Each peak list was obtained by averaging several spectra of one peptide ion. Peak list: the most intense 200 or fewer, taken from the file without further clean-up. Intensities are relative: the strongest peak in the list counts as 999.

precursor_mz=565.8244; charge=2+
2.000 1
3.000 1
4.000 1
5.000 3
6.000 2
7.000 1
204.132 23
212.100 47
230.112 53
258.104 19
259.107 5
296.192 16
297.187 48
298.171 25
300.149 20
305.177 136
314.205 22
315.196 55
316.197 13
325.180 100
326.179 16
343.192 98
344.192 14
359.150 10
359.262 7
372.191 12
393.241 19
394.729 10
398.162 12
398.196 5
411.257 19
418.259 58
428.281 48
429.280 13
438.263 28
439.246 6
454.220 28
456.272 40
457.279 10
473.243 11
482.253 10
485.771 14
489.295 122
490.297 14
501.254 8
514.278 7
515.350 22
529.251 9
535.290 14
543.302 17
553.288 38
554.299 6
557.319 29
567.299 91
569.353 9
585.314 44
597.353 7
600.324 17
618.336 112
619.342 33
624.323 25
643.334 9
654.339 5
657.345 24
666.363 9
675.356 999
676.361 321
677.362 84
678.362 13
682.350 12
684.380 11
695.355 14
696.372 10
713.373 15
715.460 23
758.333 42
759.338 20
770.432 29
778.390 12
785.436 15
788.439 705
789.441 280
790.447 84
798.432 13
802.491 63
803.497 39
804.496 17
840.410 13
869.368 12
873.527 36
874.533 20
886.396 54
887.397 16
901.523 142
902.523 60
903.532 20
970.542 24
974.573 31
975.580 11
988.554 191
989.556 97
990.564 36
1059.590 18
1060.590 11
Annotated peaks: y7 = 675.356, y8 = 788.439, y7 13C = 676.361, y8 13C = 789.441, y10 = 988.554, y9 = 901.523, y3 = 305.177, y5 = 489.295, y6 = 618.336, b4-H2O = 325.180, b4 = 343.192, y10 13C = 989.556, y7 13C2 = 677.362, y8 13C2 = 790.447, y9 13C = 902.523, y4 = 418.259, a4 = 315.196, b3 = 230.112, a5 = 428.281, b3-H2O = 212.100, b5 = 456.272, y10 13C2 = 990.564, y6 13C = 619.342, y8-H2O = 770.432, b5-H2O = 438.263, b7-H2O = 624.323, y7-H2O = 657.345, y10-H2O = 970.542, y2 = 204.132, int SLL = 314.205, y9 13C2 = 903.532, int LGE = 300.149, int GEA = 258.104, y11 = 1059.590, y6-H2O = 600.324, int SLL-H2O = 296.192, b4-H2O 13C = 326.179, b8 = 713.373, b4 13C = 344.192, y10-H2O 2+ = 485.771, b8-H2O = 695.355, y5 13C = 490.297, a5 13C = 429.280, y7 13C3 = 678.362, a4 13C = 316.197, y11 13C = 1060.590, b5 13C = 457.279, int GEA 13C = 259.107
Proposed peptide: AASLLGEAITGK
Match probability: 0.99
Modified residues: none
Chemical formula: C49H87N13O17
Calculated mass: 1129.6343 Da
Share of listed intensity explained: 81%
Order taken from the database: G11-K12

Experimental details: Sample from Zea mays. Ions fragmented via CID.